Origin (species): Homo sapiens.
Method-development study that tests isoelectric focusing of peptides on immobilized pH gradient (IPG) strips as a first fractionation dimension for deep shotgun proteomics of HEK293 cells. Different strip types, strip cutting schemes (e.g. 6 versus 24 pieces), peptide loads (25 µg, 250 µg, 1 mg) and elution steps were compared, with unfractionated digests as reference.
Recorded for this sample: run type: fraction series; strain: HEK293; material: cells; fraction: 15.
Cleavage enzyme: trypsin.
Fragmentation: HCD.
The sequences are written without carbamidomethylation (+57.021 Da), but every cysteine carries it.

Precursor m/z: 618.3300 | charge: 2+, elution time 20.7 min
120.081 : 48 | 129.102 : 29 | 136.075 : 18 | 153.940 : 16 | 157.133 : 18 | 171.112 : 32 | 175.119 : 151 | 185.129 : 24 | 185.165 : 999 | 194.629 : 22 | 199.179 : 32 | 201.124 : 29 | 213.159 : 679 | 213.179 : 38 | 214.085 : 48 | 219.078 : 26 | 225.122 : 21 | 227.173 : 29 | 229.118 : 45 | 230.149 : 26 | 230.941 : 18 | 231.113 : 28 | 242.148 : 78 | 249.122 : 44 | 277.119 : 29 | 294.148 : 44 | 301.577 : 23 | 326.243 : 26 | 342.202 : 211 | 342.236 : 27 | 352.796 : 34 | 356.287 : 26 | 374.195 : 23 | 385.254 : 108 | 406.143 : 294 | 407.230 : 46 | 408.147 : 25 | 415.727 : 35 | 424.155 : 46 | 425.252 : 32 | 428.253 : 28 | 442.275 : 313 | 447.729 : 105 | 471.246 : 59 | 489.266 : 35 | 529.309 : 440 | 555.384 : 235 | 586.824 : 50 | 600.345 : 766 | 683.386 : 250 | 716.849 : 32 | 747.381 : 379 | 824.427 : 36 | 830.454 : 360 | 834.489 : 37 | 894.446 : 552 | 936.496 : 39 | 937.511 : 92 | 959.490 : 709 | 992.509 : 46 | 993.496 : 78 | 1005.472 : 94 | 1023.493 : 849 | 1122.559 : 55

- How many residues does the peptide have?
  Residue count: 11.

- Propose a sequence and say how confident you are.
  LVEFM(+15.99)ASGPIR 99%

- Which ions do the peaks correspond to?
  imm F 120.08
y1 175.12
a2 185.17
internal VE-28 201.12
b2 213.16
internal M(+15.99)A 219.08
internal VE 229.12
internal EF-28 249.12
internal EF 277.12
b3 342.20
y7^2 374.20
y3 385.25
internal EFM(+15.99)-18 406.14
y8-64^2 415.73
internal EFM(+15.99) 424.16
y4-17 425.25
y4 442.28
y8^2 447.73
b4 489.27
y5 529.31
y6 600.35
y7-64 683.39
y7 747.38
y8-64 830.45
y8 894.45
y9-64 959.49
y9-18 1005.47
y9 1023.49
y10 1122.56

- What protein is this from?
  Nucleoside diphosphate kinase 6 (NME6, O75414), residues 72 to 82.

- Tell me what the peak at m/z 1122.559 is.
  m/z: 1122.559 | Ion: y10 | Description: the last 10 residues (VEFMASGPIR), charge 1+